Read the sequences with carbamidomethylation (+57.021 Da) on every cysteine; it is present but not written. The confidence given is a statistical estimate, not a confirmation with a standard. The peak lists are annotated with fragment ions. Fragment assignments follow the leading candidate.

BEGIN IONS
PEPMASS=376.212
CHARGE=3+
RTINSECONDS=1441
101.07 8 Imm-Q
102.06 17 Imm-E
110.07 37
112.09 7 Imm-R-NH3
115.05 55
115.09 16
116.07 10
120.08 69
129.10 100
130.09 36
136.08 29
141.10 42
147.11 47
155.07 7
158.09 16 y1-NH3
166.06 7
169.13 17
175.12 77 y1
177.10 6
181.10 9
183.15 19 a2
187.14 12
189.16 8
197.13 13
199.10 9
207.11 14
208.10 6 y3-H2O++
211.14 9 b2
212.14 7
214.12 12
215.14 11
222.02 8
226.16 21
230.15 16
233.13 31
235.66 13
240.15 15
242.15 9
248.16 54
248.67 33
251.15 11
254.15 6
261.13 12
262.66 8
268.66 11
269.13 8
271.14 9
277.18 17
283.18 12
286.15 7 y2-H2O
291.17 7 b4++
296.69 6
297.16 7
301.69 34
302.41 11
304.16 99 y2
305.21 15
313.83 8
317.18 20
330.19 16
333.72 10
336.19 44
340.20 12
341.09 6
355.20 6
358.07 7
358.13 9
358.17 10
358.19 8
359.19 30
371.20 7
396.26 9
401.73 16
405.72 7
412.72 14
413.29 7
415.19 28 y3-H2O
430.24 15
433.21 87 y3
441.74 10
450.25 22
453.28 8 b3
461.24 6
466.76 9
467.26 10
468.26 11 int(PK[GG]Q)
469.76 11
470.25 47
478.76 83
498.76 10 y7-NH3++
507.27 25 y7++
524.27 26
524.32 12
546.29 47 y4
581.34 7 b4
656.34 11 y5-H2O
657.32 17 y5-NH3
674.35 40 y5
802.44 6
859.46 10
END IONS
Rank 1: LPK[GG]QIEER (prob. 0.99)
Formula: C48H83N15O16; Theoretical neutral mass: 1125.6142 Da; Backbone bonds with an ion: 7 of 7; Protein: Tetratricopeptide repeat protein 1 (TTC1, Q99614); Protein positions: 232-239; Species: Homo sapiens; Observed mass: 1125.614 Da; Order not fixed by the main ion series: none

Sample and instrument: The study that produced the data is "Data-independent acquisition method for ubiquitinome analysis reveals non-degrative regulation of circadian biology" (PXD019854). Taxonomy: Homo sapiens. Recorded for this sample: strain: U2OS; material: cells; treatment: MG132 (proteasome inhibitor); dose: 10 µM; time: 4 h; medium: DMEM with 10% fetal bovine serum; extract: diGly (K-ε-GG) antibody enrichment; fraction: pool P2. Digestion was done with trypsin. Acquisition: HCD on Q Exactive.